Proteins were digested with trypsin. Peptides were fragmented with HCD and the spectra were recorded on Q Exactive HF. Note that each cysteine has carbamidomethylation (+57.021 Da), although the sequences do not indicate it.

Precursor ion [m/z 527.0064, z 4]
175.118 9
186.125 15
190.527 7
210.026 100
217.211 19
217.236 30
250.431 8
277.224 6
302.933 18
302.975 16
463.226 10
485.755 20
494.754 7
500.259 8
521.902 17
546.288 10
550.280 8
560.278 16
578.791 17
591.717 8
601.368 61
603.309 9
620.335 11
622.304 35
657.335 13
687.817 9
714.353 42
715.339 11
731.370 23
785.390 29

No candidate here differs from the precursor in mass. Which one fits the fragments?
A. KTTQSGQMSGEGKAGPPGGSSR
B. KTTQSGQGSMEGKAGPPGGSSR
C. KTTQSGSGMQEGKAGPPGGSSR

A; KTTQSGQMSGEGKAGPPGGSSR. Series b and y, matched ions: 14 for A, 12 for B and 10 for C.

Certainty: almost certain, 99%
Fragment ions:
m/z 175.118: y1
m/z 186.125: internal-GK
m/z 463.226: y5
m/z 485.755: y11^2
m/z 546.288: b5
m/z 550.280: y12^2
m/z 560.278: y6
m/z 578.791: y13^2
m/z 603.309: b6
m/z 622.304: y14^2
m/z 657.335: y7
m/z 687.817: y15^2
m/z 714.353: y8
m/z 731.370: b7
m/z 785.390: y9